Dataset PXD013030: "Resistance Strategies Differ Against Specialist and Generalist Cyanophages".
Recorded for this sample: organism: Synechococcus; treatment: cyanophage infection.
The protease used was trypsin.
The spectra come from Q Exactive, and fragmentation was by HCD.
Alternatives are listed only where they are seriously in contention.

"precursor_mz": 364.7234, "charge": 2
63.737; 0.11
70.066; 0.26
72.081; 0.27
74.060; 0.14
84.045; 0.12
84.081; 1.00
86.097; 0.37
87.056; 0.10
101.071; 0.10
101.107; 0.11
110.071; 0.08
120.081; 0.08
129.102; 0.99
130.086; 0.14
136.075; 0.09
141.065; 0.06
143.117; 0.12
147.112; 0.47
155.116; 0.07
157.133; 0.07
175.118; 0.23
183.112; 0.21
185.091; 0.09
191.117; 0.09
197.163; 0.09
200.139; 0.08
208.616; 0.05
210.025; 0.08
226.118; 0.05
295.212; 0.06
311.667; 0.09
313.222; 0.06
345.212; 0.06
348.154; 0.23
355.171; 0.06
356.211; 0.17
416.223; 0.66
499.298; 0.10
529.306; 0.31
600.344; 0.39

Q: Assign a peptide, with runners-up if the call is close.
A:
  KALPSGR (0.95)

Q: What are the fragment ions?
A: y(1) 175.12; y(4) 416.22; y(4)²⁺ 208.62; y(5) 529.31; y(6) 600.34; b(2) 200.14; b(3) 313.22; b(2)-NH3 183.11; b(3)-H2O 295.21; a(1) 101.11; precursor-NH3²⁺ 356.21; imm. P 70.07; imm. K-NH3 84.08; imm. L/I 86.10

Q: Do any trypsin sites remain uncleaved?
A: Yes, 1; the enzyme did not cut after K1.